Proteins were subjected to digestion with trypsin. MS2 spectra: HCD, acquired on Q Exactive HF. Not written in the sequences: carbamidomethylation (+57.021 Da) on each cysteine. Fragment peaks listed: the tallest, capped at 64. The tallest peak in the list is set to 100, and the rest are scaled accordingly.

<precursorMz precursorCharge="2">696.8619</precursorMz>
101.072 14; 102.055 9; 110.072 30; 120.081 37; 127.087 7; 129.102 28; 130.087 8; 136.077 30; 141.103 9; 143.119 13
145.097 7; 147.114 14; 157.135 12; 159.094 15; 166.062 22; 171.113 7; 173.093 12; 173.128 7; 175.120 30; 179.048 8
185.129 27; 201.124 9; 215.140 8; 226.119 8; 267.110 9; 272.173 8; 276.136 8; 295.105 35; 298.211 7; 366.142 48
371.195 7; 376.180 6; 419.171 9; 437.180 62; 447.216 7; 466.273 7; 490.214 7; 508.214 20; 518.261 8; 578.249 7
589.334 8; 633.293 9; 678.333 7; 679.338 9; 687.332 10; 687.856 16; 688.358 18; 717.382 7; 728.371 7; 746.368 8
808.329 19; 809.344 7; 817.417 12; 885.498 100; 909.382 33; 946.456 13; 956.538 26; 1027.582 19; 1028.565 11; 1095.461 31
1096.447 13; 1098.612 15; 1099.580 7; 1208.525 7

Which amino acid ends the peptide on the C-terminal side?
R, arginine.

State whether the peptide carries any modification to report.
Yes, report formylation on the N-terminus.

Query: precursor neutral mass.
Mass (neutral) 1391.709 Da, computed as (m/z − 1.00728) × 2.

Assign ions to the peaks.
175.12 -> y1+, 885.50 -> y9+, 956.54 -> y10+, 1027.58 -> y11+, 1098.61 -> y12+, 166.06 -> b1+, 295.11 -> b2+, 366.14 -> b3+, 437.18 -> b4+, 508.21 -> b5+, 419.17 -> b4-H2O+, 490.21 -> b5-H2O+, 267.11 -> a2+, 687.86 -> precursor-H2O++, 143.12 -> internal-LG-CO, 171.11 -> internal-LG, 226.12 -> internal-PAG, 102.06 -> imm E, 110.07 -> imm H, 120.08 -> imm F, 688.36 -> precursor-H2O++ iso1

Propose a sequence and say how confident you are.
(fo)-HEAAAPAGAPLGFR (confidence 0.90)

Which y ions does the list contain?
y1, y9, y10, y11 and y12.